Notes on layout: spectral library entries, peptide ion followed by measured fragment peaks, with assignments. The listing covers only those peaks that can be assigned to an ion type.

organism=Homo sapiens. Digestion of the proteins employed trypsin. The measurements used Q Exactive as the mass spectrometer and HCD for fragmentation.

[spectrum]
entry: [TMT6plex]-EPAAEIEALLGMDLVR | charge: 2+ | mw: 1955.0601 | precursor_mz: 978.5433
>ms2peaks
102.055|16 [imm(E)]
112.087|4 [imm(R-17)]
158.092|8 [y1-17]
175.119|37 [y1]
230.170|100 [tag ion]
240.134|4 [internal-PAA]
331.218|42 [a1]
359.212|76 [b1]
369.178|13 [internal-PAAE]
387.273|34 [y3]
485.270|9 [y4-17]
527.305|10 [b3]
598.345|5 [b4]
690.366|8 [y6]
727.385|16 [b5]
803.433|9 [y7]
840.469|4 [b6]
916.521|5 [y8]
969.524|21 [b7]
987.551|16 [y9]
1040.536|16 [b8]
1116.603|10 [y10]
1153.636|9 [b9]
1229.688|9 [y11]
1569.821|4 [b13]
1597.863|53 [y15]
Chance of being right: 90%